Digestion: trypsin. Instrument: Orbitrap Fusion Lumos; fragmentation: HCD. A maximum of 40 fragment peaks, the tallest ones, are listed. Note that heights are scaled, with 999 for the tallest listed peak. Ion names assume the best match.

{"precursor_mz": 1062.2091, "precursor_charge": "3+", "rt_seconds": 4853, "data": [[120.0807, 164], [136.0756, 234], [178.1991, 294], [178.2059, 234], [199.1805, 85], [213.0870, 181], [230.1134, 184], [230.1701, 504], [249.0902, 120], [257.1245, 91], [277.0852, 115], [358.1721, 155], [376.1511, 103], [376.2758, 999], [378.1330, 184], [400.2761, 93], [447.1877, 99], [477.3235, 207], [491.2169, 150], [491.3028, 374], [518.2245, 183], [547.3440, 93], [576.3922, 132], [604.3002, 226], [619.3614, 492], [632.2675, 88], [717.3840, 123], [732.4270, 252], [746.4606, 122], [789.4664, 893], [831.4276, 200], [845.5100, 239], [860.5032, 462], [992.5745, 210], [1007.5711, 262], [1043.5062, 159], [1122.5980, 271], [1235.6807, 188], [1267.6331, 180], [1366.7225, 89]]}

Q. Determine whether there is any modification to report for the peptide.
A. Yes. To report: oxidation on M4 and a TMT 6/10/11-plex tag on K26.

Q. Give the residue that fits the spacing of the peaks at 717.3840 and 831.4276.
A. The gap comes to 114.0436. The residue that fits is asparagine (N), residue mass 114.0429.

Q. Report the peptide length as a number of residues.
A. 26 residues long.

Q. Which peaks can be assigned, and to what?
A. y1 at 376.28, y2 at 491.30, y3 at 619.36, y5 at 789.47, y6 at 860.50, y7 at 1007.57, y8 at 1122.60, y9 at 1235.68, y10 at 1366.72, b5 at 604.30, b6 at 717.38, b7 at 831.43, b9 at 1043.51, a2 at 199.18, int. PD at 213.09, int. TQ at 230.11, int. TM[Oxidation] at 249.09, int. QQ at 257.12, int. M[Oxidation]E at 277.09, int. TQQ at 358.17, int. PDY at 376.15, int. TM[Oxidation]E at 378.13, int. PDYA at 447.19, int. LTM[Oxidation]E at 491.22, int. PDYAA at 518.22, Imm-F at 120.08, Imm-Y at 136.08, whole tag at 230.17

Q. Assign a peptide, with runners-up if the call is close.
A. LLTM[Oxidation]EINPDYAAITQQMLDFAGLQDK[TMT6plex]
Match probability: 99%

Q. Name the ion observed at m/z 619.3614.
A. The peak at m/z 619.3614 belongs to y3, i.e. the last 3 residues (QDK), charge 1+.